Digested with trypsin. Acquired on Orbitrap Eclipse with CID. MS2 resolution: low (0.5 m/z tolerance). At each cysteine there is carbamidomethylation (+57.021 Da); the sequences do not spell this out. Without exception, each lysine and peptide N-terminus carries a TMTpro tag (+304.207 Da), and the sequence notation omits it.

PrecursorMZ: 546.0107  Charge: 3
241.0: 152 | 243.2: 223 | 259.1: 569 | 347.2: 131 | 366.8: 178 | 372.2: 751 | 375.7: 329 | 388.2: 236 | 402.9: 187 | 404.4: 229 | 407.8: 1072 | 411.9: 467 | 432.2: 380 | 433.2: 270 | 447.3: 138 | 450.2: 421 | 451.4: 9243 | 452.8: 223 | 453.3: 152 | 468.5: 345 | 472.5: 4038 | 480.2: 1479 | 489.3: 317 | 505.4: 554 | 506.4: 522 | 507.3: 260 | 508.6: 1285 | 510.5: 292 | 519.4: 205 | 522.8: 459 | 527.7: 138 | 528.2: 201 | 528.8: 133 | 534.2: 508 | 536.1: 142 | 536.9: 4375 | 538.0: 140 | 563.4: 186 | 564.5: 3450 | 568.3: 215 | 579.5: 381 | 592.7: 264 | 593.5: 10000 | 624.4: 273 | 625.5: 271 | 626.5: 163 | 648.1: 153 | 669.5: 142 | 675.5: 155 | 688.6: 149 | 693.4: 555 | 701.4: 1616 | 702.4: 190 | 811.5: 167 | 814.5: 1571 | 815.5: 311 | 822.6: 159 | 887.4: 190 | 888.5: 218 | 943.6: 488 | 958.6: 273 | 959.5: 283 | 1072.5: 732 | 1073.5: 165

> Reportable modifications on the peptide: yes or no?
None.

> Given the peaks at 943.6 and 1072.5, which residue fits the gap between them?
A gap of 128.9 fits glutamate (E), residue mass 129.0.

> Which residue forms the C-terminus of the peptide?
Lysine (K)

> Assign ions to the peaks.
451.4 y1 +K; 564.5 y2 +I; 693.4 y3 +E; 411.9 y4^2 +E; 468.5 y5^2 +L; 404.4 b1 +V; 505.4 b2 +T; 701.4 b4 +PV; 814.5 b5 +L; 407.8 b5^2; 943.6 b6 +E; 472.5 b6^2; 1072.5 b7 +E; 536.9 b7^2; 593.5 b8^2 +I; 702.4 b4+i; 815.5 b5+i; 1073.5 b7+i

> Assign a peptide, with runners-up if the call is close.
{"VTPVLEEIK": 0.99}

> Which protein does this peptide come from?
Prominin-1 (Prom1, O54990), residues 250 to 258.